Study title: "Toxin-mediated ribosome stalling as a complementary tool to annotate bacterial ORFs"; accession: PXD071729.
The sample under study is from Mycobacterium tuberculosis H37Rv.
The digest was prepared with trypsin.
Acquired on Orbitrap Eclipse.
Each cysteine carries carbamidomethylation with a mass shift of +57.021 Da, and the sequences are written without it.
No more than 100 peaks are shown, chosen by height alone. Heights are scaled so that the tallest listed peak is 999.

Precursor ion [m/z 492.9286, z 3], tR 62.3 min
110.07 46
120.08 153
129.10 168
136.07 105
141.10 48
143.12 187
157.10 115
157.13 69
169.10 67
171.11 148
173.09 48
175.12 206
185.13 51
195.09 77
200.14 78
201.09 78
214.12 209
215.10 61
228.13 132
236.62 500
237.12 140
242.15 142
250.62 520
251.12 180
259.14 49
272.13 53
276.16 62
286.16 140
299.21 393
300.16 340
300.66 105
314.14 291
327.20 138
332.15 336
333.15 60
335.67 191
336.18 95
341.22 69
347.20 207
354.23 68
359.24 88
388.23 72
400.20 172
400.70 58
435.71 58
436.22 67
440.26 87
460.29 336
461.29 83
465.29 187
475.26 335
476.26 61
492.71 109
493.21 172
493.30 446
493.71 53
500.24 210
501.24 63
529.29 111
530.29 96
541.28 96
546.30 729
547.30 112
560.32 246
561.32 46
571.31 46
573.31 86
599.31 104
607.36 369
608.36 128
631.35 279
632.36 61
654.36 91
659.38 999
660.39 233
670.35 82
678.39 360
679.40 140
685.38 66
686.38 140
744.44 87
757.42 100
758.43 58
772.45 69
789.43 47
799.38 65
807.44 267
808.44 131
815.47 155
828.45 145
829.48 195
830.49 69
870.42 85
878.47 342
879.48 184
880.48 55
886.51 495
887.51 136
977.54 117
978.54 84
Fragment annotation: y(1) (175.12) | y(2) (276.16) | y(3) (347.20) | y(4) (460.29) | y(5) (607.36) | y(6) (678.39) | y(7) (807.44) | y(8) (878.47) | y(9) (977.54) | y(11)^2+ (573.31) | b(2) (195.09) | b(3) (332.15) | b(4)^2+ (215.10) | b(5) (500.24) | b(5)^2+ (250.62) | b(6) (599.31) | b(6)^2+ (300.16) | b(7) (670.35) | b(7)^2+ (335.67) | b(8) (799.38) | b(8)^2+ (400.20) | b(9) (870.42) | b(9)^2+ (435.71) | y(2)-NH3 (259.14) | y(7)-H2O (789.43) | b(3)-H2O (314.14) | a(6) (571.31) | Imm-H (110.07) | Imm-F (120.08) | b(5)^2+ isotope (251.12) | b(6)^2+ isotope (300.66) | b(3) isotope (333.15) | b(7)^2+ isotope (336.18) | b(8)^2+ isotope (400.70) | y(4) isotope (461.29) | b(5) isotope (501.24) | y(5) isotope (608.36) | y(6) isotope (679.40) | y(7) isotope (808.44) | y(8) isotope (879.48) | y(8) 2nd isotope (880.48) | y(9) isotope (978.54)
Possible sequences: {"HGHPAVAEAFLATR": "99%"}
Modifications: none
Mass error: +0.4 ppm
From protein: Probable acyl-CoA dehydrogenase FadE8 (fadE8, I6X9J0)
Organism: Mycobacterium tuberculosis
Observed mass: 1475.764 Da
Probably co-isolated: VAALAGALSGR, 2+, precursor 493.29. Ions: b(2) (171.11) | b(3) (242.15) | y(6) (560.32) | y(7) (631.35) | y(8) (744.44) | y(9) (815.47) | y(10) (886.51)